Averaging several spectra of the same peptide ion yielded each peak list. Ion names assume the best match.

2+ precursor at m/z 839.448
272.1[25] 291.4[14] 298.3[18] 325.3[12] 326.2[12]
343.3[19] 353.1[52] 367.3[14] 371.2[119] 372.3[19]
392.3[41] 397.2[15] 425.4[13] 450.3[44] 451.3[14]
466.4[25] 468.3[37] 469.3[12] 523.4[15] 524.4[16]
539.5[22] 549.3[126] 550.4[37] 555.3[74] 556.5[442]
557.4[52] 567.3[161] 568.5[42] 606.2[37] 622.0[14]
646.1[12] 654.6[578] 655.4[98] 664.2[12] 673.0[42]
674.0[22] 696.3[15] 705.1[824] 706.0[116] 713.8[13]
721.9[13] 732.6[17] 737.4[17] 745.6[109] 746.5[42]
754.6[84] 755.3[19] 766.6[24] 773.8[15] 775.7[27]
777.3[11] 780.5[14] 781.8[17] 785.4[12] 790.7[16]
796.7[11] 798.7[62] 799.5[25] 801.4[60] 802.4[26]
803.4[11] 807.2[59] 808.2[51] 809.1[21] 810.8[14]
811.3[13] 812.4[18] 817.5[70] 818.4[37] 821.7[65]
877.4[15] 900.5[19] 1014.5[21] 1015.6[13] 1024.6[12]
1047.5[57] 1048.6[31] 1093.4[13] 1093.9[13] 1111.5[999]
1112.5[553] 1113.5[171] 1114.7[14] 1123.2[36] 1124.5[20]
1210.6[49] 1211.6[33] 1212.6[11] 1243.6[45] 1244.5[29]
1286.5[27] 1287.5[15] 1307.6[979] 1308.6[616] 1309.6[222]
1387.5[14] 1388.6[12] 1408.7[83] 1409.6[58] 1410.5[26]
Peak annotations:
392.3  y4
555.3  y5
801.4  y7
1014.5  y9
1111.5  y10
556.5  y10++
1210.6  y11
1307.6  y12
654.6  y12++
1408.7  y13
705.1  y13++
754.6  y14++
371.2  b4
468.3  b5
567.3  b6
745.6  y14-H2O++
353.1  b4-H2O
450.3  b5-H2O
549.3  b6-H2O
372.3  b4 13C
451.3  b5-H2O 13C
469.3  b5 13C
550.4  b6-H2O 13C
802.4  y7 13C
1015.6  y9 13C
1112.5  y10 13C
1211.6  y11 13C
1308.6  y12 13C
1409.6  y13 13C
Candidate: VAVTPVPNVM(ox)VYTSGK (prob. 99%)
Mods: oxidation on M10 | Molecular formula: C75H124N18O23S | Protein: 4-alpha-glucanotransferase (malQ, P15977) | Residues: 49-64 | Stretches of unproven order: V1-A2, N8-V9, M10-V11, T13-K16

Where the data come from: This one is from Escherichia coli. Ions fragmented via CID. MS2 resolution: low (0.5 m/z tolerance).